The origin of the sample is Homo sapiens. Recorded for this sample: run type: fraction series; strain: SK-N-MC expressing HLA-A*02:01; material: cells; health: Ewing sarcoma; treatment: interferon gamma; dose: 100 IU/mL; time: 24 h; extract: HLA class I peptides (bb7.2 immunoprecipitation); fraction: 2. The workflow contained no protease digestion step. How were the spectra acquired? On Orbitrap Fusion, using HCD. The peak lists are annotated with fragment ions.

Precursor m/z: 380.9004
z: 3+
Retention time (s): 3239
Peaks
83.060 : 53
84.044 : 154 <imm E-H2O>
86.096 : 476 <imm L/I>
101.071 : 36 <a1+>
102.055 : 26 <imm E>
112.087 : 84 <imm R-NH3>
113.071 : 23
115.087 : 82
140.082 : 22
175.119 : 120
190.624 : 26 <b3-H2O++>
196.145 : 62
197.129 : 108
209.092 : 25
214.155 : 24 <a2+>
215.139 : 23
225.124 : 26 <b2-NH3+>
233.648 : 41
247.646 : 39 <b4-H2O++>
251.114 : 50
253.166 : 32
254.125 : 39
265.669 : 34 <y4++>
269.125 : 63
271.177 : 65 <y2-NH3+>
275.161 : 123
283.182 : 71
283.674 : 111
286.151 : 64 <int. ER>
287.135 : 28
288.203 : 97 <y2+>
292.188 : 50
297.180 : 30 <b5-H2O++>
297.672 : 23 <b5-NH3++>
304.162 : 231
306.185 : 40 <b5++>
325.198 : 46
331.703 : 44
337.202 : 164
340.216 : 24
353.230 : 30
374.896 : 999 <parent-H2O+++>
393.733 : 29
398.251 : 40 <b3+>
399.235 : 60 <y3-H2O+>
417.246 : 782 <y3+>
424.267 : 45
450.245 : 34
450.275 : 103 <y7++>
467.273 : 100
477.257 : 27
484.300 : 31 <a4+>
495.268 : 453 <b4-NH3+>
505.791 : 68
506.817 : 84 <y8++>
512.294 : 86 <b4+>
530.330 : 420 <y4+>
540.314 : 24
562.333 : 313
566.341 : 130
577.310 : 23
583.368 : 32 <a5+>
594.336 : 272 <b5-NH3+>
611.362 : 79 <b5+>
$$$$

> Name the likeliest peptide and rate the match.
1. QLRNVIERL [99%]